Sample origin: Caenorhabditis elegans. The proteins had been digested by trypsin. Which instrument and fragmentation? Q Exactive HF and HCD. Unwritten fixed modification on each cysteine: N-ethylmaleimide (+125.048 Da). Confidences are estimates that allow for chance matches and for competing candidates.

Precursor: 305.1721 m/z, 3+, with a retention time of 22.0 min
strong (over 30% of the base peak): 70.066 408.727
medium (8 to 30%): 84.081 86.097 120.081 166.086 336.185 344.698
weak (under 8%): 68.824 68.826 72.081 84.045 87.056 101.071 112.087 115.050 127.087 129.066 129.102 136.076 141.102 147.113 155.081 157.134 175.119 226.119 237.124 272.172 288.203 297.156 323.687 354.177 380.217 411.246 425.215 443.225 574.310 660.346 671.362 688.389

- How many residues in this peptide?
  Peptide length = 8 residues.

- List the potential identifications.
  PGAPYRPR 0.99

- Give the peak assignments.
  70.066 -> imm(P); 101.071 -> internal GA-CO; 112.087 -> imm(R-NH3); 127.087 -> a2+; 129.066 -> internal GA; 136.076 -> imm(Y); 155.081 -> b2+; 175.119 -> y1+; 226.119 -> b3+; 272.172 -> y2+; 336.185 -> y5-NH3++; 344.698 -> y5++; 380.217 -> y6++; 408.727 -> y7++; 411.246 -> y3-NH3+; 574.310 -> y4-NH3+; 671.362 -> y5-NH3+; 688.389 -> y5+

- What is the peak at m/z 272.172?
  At m/z 272.172: y2+, corresponding to the last 2 residues (PR), charge 1+.

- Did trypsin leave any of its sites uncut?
  Zero missed sites.

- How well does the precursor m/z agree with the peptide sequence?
  The computed m/z is 305.1716; the error is therefore +1.6 ppm.